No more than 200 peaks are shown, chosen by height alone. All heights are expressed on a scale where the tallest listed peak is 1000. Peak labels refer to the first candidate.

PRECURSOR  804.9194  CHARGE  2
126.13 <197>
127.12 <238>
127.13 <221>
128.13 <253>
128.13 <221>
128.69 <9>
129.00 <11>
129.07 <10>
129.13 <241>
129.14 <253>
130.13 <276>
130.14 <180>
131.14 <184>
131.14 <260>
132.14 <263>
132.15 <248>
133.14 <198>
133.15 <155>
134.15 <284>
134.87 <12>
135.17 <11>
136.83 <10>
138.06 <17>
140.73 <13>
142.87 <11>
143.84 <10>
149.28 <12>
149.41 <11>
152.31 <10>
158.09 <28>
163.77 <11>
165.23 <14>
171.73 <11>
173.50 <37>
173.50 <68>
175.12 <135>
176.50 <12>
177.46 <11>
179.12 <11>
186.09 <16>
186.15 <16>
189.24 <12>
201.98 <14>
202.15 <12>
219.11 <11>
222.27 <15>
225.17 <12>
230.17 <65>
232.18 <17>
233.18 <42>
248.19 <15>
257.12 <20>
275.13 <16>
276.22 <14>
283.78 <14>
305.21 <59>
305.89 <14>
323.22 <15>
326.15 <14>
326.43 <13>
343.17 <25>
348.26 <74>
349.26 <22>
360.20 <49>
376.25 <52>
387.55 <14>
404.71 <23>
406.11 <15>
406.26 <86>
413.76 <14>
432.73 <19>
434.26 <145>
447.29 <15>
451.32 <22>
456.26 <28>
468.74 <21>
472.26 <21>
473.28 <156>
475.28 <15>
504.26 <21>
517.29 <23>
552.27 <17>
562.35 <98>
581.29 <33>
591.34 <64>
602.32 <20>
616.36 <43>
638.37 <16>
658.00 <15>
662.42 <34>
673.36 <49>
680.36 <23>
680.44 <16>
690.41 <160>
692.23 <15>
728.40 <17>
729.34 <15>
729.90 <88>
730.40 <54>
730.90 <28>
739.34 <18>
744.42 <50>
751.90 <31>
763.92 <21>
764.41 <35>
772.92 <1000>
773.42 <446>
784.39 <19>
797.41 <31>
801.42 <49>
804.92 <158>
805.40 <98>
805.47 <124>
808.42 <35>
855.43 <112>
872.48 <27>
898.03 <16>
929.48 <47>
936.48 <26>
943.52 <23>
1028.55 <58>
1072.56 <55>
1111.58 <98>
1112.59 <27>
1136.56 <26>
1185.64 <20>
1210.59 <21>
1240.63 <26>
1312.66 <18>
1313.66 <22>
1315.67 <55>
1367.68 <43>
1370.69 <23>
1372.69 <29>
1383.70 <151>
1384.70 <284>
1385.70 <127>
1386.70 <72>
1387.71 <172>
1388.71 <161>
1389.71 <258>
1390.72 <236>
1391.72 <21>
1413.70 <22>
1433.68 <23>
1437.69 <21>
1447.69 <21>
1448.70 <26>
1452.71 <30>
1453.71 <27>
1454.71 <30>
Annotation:
y1	175.12
y3	360.20
y4	473.28
y5	602.32
y6	673.36
y7	801.42
y8	929.48
y9	1028.55
b1	434.26
b2	581.29
b3	680.36
b4	808.42
b5	936.48
b7	1136.56
y1-NH3	158.09
y3-NH3	343.17
y4-NH3	456.26
y7-NH3	784.39
y10-CH4SO	1111.58
b2-CH4SO	517.29
b3-CH4SO	616.36
b4-CH4SO	744.42
b5-CH4SO	872.48
b6-CH4SO	943.52
b7-CH4SO	1072.56
b8-CH4SO	1185.64
a1	406.26
prec-CH4SO++	772.92
prec++	804.92
tag ion	305.21
reporter ion	126.13
reporter ion	127.12
reporter ion	127.13
reporter ion	128.13
reporter ion	128.13
reporter ion	129.13
reporter ion	129.14
reporter ion	130.13
reporter ion	130.14
reporter ion	131.14
reporter ion	131.14
reporter ion	132.14
reporter ion	132.15
reporter ion	133.14
reporter ion	133.15
reporter ion	134.15
prec-CH4SO++ 13C	773.42
y10-CH4SO 13C	1112.59
Suggested sequence: [TMTpro]-EM[Oxidation]VQQAELGQR
Match probability: 99%
Competing matches: none in contention
Calculated monoisotopic mass: 1607.8262 Da; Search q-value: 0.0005; Source protein: Potassium/sodium hyperpolarization-activated cyclic nucleotide-gated channel 2 (Hcn2, Q9JKA9); Neutral mass: 1607.824 Da

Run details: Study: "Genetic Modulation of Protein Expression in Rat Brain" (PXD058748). The sample is from Rattus norvegicus. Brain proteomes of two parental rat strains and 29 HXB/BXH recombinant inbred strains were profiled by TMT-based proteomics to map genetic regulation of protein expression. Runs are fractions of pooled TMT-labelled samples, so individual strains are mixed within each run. Experimental condition: material: whole brain. The peptides result from digestion with trypsin. Which instrument and fragmentation? Orbitrap Fusion and HCD.